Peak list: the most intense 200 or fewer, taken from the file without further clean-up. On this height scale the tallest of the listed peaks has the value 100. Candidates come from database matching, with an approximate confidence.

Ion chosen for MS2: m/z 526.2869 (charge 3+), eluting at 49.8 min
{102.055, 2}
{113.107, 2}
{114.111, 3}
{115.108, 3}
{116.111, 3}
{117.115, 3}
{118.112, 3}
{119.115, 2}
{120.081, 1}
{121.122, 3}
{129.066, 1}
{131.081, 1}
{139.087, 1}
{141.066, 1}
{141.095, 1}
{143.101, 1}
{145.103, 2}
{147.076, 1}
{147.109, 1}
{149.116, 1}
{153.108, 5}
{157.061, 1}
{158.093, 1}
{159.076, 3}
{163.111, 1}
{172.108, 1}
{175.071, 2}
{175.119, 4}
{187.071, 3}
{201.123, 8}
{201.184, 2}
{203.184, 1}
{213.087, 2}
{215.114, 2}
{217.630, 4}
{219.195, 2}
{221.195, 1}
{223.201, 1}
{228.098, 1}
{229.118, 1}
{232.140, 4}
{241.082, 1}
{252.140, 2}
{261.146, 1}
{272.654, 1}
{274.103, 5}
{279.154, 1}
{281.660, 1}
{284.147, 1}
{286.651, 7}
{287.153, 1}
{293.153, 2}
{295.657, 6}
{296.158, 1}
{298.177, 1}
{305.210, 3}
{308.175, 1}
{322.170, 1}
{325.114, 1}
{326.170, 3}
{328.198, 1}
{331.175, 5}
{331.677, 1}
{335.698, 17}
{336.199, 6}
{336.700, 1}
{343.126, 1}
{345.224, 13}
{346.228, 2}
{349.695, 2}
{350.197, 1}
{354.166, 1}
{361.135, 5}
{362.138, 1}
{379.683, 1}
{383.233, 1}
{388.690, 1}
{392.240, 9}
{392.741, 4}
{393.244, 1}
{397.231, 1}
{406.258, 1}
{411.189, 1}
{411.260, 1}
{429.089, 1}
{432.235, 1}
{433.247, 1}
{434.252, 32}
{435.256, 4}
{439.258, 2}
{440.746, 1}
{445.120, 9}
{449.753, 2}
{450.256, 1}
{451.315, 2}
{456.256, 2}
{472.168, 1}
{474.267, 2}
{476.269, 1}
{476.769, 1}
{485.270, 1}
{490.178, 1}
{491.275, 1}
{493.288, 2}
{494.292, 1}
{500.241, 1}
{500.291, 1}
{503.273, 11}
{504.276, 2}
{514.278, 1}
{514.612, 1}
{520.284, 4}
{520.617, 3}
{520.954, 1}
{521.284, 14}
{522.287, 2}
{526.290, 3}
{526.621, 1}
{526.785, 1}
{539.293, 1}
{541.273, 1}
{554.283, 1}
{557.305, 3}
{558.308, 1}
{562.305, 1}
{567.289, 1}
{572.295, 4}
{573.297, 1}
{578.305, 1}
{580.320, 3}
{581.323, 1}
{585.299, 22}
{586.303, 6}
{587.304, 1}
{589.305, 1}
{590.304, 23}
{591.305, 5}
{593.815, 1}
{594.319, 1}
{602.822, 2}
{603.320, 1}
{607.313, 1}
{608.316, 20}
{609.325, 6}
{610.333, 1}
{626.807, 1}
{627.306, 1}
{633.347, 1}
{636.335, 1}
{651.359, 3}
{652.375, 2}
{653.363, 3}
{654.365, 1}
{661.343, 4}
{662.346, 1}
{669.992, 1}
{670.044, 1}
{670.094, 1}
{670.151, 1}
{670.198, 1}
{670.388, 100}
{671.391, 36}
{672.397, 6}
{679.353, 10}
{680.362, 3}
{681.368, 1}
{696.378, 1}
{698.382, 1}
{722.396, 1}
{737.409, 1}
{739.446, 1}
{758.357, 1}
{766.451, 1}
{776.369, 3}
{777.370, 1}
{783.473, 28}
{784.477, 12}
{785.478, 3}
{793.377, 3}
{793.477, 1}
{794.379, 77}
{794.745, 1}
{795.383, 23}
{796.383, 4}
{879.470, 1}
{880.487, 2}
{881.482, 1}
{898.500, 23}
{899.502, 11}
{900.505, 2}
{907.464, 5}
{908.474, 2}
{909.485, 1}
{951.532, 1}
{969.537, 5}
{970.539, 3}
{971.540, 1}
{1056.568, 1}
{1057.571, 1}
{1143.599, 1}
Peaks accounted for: 175.119 y1 +R | 232.140 y2 +G | 345.224 y3 +I | 474.267 y4 +E | 557.305 y5 +T[-18.0106] | 279.154 y5++ | 670.388 y6 +L | 335.698 y6++ | 783.473 y7 +I | 392.240 y7++ | 898.500 y8 +D | 449.753 y8++ | 969.537 y9 +A | 485.270 y9++ | 1056.568 y10 +S | 1143.599 y11 +S | 434.252 b1 +[+304.2054]-E | 521.284 b2 +S | 608.316 b3 +S | 679.353 b4 +A | 794.379 b5 +D | 907.464 b6 +I | 158.093 y1-NH3 | 215.114 y2-NH3 | 328.198 y3-NH3 | 456.256 y4-H2O | 539.293 y5-H2O | 652.375 y6-H2O | 653.363 y6-NH3 | 766.451 y7-NH3 | 383.233 y7-H2O++ | 880.487 y8-H2O | 440.746 y8-H2O++ | 951.532 y9-H2O | 476.269 y9-H2O++ | 503.273 b2-H2O | 590.304 b3-H2O | 661.343 b4-H2O | 776.369 b5-H2O | 406.258 a1 | 493.288 a2 | 580.320 a3 | 651.359 a4 | 879.470 a6 | 520.284 precursor-H2O+++ | 526.290 precursor+++ | 131.081 SA-CO internal | 141.066 SA-H2O internal | 147.076 SS-CO internal | 157.061 SS-H2O internal | 159.076 SA internal | 175.071 SS internal | 187.071 AD internal | 201.123 DI-CO internal | 213.087 T[-18.0106]E internal | 229.118 DI internal | 274.103 SAD internal | 326.170 LT[-18.0106]E internal | 361.135 SSAD internal | 439.258 ILT[-18.0106]E internal | 102.055 immonium E | 305.210 cleaved tag | 113.107 reporter ion | 114.111 reporter ion | 115.108 reporter ion | 116.111 reporter ion | 117.115 reporter ion | 118.112 reporter ion | 119.115 reporter ion | 121.122 reporter ion | 336.199 y6++ isotope | 336.700 y6++ 2nd isotope | 346.228 y3 isotope | 362.138 SSAD internal isotope | 392.741 y7++ isotope | 393.244 y7++ 2nd isotope | 435.256 b1 isotope | 450.256 y8++ isotope | 476.769 y9-H2O++ isotope | 494.292 a2 isotope | 504.276 b2-H2O isotope | 520.617 precursor-H2O+++ isotope | 520.954 precursor-H2O+++ 2nd isotope | 522.287 b2 isotope | 526.621 precursor+++ isotope | 558.308 y5 isotope | 581.323 a3 isotope | 591.305 b3-H2O isotope | 609.325 b3 isotope | 610.333 b3 2nd isotope | 654.365 y6-NH3 isotope | 662.346 b4-H2O isotope | 671.391 y6 isotope | 672.397 y6 2nd isotope | 680.362 b4 isotope | 681.368 b4 2nd isotope | 777.370 b5-H2O isotope | 784.477 y7 isotope | 785.478 y7 2nd isotope | 795.383 b5 isotope | 796.383 b5 2nd isotope | 881.482 y8-H2O isotope | 899.502 y8 isotope | 900.505 y8 2nd isotope | 908.474 b6 isotope | 909.485 b6 2nd isotope | 970.539 y9 isotope | 971.540 y9 2nd isotope | 1057.571 y10 isotope
Peptide candidates:
1. [+304.2054]-ESSADILT[-18.0106]EIGR (0.85)
Chemical formula: C60[13C]7H113N18[15N]O24 | Monoisotopic mass: 1575.8411 Da | Explained intensity: 82% | Source protein: Voltage-gated monoatomic cation channel TMEM109 (Tmem109, Q6AYQ4) | Residues: 48-59 | Observed mass: 1575.839 Da

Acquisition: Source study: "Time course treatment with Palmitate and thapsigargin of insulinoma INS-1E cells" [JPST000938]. Sample species: Rattus rattus. Conditions of this sample: material: INS-1E insulinoma cells; strain: INS-1E. The proteins were cleaved with trypsin. Instrument: LTQ Orbitrap Velos (fragmentation by HCD).